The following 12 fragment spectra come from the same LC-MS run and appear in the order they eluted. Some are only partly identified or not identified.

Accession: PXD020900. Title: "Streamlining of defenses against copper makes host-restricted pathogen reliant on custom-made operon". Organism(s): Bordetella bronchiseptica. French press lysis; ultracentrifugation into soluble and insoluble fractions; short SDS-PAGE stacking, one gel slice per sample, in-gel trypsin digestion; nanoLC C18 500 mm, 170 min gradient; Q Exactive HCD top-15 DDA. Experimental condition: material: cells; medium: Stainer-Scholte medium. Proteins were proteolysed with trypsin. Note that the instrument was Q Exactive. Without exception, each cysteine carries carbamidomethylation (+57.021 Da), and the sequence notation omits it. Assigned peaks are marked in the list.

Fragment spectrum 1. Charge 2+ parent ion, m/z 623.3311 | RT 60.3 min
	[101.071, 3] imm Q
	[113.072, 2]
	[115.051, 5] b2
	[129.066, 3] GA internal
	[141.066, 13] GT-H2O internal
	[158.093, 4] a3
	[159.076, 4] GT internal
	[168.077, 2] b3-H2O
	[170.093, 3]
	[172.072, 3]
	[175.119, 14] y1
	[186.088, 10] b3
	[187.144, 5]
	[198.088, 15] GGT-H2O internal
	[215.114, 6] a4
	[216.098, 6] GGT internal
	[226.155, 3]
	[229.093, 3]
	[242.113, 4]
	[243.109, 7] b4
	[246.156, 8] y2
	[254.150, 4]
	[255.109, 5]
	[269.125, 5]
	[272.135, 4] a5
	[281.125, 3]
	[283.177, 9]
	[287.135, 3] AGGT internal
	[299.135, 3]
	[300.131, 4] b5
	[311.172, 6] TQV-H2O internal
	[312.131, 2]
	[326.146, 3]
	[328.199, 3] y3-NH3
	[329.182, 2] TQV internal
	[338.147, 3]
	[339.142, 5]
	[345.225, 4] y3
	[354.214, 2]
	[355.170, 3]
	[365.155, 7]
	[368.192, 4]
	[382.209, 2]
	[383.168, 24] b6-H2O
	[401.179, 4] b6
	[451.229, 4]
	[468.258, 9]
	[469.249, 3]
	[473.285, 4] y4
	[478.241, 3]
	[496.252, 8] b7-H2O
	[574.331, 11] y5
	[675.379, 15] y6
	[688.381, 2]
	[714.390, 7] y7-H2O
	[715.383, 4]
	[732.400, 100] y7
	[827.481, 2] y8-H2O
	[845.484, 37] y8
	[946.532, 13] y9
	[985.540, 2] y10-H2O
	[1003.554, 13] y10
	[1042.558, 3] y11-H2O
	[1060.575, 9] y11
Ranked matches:
  GGAGGTIGTTQVAR (99%)

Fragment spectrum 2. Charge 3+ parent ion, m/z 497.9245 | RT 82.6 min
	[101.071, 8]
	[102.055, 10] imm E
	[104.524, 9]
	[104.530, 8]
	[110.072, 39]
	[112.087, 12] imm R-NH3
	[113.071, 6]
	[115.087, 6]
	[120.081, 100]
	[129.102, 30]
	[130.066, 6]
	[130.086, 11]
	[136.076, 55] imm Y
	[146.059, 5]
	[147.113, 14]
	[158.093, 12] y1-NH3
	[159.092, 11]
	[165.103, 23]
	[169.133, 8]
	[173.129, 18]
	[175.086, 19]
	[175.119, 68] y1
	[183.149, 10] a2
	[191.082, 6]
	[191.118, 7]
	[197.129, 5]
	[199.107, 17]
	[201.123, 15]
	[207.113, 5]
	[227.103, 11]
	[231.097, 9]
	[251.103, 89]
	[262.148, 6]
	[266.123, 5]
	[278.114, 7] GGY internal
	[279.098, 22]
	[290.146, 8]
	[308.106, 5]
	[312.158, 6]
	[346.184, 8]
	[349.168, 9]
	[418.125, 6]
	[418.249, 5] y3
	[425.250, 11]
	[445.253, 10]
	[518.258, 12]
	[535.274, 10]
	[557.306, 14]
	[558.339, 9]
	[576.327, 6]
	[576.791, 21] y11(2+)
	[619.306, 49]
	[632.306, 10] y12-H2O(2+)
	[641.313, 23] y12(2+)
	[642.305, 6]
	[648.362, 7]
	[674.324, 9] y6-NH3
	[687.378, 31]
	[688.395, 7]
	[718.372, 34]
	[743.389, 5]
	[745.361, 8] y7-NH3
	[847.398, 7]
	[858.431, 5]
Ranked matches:
  LPEGGYLAASDSRR (90%)

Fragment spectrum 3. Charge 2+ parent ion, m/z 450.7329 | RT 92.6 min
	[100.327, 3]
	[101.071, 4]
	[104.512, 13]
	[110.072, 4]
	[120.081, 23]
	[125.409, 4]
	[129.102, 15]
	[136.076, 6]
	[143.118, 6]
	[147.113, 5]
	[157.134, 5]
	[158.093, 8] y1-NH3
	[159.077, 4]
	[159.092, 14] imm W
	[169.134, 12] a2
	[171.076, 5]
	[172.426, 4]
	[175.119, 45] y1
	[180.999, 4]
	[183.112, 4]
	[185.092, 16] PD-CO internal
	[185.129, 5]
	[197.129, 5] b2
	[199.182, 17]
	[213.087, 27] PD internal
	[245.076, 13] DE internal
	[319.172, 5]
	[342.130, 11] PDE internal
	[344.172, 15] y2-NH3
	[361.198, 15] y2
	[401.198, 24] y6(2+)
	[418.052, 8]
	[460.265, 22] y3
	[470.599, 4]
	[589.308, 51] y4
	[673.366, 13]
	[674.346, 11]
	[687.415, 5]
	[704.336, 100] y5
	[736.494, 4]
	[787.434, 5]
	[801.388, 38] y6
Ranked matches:
  VPDEVWR (99%)

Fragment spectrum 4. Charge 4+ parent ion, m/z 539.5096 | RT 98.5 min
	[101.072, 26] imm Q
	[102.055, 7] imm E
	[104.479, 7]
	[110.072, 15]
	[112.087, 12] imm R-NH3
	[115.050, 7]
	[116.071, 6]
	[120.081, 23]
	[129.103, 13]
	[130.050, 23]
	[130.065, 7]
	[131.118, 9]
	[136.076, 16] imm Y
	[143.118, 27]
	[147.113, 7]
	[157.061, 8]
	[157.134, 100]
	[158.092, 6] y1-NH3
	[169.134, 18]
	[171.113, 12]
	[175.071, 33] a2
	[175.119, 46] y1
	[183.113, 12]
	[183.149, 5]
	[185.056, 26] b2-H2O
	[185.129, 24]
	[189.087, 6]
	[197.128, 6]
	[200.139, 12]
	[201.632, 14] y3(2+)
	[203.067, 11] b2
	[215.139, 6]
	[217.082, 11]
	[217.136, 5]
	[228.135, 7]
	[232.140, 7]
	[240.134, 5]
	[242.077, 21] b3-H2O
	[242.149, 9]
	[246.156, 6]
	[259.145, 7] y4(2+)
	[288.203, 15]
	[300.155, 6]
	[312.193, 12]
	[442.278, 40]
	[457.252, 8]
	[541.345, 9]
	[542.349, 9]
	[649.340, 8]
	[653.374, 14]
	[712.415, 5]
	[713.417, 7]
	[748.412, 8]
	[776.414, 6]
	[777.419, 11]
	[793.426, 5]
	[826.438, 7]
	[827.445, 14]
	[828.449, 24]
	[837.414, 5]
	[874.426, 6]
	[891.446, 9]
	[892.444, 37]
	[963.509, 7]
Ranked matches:
  DSGLQVQYRPYSEDDARR (60%)

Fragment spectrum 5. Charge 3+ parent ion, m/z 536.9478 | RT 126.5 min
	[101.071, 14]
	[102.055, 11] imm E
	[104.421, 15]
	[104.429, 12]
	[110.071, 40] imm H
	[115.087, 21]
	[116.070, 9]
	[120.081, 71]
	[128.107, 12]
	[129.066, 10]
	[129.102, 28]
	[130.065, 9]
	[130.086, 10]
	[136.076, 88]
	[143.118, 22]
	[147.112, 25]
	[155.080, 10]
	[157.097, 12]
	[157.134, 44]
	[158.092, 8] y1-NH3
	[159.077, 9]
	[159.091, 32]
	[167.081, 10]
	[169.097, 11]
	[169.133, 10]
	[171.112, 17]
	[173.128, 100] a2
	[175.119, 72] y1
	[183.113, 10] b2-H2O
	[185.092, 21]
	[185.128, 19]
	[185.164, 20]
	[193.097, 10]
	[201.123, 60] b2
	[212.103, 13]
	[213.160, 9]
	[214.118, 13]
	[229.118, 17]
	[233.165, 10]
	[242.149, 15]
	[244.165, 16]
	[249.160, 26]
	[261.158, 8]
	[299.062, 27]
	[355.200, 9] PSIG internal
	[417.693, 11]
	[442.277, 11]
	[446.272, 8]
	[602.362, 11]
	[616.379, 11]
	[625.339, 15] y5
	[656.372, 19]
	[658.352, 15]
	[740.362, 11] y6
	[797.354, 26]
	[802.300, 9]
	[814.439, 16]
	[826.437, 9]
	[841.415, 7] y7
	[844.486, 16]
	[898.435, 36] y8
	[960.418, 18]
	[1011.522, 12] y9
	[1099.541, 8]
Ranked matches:
  SLVNPSIGTDELAHR (99%)

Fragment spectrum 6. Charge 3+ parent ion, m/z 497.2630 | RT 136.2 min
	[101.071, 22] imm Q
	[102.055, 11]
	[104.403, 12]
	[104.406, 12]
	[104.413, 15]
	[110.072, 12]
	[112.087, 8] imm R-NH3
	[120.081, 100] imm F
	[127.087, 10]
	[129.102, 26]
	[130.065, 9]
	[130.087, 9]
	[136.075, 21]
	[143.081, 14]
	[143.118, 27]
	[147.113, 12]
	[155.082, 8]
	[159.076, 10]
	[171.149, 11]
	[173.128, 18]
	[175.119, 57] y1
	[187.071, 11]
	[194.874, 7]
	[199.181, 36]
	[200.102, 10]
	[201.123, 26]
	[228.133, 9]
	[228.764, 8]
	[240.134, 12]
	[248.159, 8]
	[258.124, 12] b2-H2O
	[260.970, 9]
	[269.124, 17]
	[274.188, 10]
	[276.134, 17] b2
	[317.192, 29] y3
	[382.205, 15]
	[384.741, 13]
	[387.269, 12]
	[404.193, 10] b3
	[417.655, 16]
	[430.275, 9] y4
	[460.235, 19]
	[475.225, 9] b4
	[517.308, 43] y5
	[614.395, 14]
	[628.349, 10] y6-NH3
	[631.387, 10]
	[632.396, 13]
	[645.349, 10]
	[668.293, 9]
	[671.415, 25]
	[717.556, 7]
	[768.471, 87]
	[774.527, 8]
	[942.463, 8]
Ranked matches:
  FQQALADAQSLAAR (99%)

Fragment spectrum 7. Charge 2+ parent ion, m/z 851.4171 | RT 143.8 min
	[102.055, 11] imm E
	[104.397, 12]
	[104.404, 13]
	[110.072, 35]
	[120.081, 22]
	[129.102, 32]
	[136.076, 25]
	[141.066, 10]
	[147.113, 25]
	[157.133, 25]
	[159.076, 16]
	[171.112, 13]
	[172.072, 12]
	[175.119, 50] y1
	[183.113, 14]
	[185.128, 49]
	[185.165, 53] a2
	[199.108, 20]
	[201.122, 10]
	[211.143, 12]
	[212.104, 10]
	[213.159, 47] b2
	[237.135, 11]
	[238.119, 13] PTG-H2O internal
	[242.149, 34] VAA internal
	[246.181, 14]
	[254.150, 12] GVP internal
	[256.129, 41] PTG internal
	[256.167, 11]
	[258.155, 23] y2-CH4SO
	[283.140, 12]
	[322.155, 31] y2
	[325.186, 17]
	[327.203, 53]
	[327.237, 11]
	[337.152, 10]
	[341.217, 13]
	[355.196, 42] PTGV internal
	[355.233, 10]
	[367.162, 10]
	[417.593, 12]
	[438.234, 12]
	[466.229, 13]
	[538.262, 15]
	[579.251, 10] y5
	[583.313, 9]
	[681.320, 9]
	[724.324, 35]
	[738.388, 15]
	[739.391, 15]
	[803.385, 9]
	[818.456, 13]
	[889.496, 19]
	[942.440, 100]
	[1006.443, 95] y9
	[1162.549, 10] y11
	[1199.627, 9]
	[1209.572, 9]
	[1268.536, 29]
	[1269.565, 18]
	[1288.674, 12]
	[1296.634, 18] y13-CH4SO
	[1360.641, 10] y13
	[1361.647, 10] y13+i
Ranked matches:
  VLEPTGVPCVAAADM[Oxidation]R (90%)

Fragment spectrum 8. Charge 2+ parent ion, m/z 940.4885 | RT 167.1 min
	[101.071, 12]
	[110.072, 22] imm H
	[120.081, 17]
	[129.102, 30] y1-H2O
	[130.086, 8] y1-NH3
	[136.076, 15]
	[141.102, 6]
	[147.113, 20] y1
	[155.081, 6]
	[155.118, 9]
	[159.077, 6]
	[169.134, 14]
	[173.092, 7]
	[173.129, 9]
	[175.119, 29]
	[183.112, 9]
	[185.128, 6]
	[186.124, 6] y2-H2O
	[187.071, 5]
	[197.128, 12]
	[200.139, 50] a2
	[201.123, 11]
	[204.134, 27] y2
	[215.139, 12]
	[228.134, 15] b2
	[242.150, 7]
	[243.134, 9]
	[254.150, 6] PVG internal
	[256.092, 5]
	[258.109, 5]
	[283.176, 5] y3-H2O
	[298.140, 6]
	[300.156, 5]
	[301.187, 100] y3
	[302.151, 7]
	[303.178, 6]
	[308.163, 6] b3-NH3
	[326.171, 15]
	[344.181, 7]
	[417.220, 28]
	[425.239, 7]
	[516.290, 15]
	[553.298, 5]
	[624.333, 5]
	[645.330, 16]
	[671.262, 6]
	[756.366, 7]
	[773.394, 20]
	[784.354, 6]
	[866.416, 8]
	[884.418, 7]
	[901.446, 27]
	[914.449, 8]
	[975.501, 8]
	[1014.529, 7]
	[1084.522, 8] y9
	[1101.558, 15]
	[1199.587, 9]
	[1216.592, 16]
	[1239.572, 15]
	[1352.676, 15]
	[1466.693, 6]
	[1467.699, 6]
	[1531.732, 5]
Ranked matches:
  NIPVGTTIHCIEMIPGK (90%)

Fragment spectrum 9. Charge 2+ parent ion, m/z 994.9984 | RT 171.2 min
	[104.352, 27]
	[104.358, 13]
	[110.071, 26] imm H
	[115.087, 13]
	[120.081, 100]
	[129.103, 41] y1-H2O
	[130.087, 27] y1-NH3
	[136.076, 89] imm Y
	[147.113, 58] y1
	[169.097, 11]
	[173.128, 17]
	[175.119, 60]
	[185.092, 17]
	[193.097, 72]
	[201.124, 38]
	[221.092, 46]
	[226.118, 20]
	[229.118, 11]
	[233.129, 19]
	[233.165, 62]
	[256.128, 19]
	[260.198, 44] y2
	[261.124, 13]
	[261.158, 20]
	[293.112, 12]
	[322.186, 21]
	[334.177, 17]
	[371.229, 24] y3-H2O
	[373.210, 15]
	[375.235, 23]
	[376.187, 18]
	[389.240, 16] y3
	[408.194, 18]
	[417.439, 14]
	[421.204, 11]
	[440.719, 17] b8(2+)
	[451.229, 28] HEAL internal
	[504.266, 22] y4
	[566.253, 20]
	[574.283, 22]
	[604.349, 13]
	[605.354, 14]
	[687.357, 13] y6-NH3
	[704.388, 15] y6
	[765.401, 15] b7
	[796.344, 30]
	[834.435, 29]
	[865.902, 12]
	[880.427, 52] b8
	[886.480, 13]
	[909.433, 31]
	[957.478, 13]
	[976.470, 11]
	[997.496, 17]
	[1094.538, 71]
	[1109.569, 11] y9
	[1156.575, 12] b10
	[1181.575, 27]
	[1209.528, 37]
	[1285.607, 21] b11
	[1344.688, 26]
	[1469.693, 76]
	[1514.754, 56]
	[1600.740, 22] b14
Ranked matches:
  SRHEALADIYESIDELK (99%)

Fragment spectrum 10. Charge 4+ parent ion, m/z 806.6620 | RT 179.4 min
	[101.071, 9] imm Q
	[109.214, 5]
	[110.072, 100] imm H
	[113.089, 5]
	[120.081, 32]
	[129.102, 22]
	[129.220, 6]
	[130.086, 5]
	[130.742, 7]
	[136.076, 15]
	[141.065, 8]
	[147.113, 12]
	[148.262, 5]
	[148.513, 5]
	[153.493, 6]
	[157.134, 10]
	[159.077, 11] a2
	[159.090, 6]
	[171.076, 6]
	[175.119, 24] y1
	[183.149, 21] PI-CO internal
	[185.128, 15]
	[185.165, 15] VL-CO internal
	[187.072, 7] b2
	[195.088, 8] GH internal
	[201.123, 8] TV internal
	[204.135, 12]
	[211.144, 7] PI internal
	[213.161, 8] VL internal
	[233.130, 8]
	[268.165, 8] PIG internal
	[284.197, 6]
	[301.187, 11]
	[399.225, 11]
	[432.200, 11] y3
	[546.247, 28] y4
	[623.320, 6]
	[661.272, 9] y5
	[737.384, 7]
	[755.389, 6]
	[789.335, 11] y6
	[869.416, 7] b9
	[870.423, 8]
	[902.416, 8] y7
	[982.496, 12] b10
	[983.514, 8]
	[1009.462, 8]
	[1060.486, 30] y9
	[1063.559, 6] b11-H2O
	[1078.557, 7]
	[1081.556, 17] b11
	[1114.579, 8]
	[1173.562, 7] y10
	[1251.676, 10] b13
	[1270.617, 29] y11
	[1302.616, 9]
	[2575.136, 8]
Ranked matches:
  ADGDTRPGVLVLGHLDTVHPIGTLQDNPCR (90%)

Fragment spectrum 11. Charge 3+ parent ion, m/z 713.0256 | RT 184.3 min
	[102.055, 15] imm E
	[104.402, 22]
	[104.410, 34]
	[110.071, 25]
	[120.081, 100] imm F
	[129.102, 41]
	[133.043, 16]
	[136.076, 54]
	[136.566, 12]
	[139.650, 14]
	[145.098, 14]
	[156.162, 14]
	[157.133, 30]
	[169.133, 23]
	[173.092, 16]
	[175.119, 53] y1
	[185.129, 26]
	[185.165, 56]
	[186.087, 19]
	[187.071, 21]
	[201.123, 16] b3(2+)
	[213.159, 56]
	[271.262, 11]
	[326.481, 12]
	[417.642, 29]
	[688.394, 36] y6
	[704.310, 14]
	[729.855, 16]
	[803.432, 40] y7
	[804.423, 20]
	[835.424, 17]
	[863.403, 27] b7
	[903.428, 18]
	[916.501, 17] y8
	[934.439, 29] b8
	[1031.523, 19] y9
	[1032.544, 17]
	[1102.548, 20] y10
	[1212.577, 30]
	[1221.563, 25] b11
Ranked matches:
  LMRDEAFATADLDTGLIER (90%)

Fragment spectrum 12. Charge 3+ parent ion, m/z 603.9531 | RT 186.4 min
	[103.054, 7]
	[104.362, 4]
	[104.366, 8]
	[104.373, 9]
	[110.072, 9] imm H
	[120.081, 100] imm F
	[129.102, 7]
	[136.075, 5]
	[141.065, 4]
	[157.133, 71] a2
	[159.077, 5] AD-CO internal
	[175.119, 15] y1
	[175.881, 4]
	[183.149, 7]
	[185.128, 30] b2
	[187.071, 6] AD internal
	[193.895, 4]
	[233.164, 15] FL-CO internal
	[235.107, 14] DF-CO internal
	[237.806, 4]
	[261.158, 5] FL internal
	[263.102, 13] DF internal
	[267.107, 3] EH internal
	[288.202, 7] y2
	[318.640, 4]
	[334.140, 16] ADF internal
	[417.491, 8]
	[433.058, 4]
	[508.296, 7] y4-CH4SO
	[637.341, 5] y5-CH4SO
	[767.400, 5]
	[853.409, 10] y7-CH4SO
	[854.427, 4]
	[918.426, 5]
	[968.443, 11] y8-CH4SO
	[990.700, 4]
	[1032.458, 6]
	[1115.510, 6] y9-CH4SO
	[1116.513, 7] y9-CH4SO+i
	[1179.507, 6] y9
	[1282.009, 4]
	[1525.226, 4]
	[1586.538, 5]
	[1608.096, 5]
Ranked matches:
  ALADFLFDSEEHM[Oxidation]IR (90%)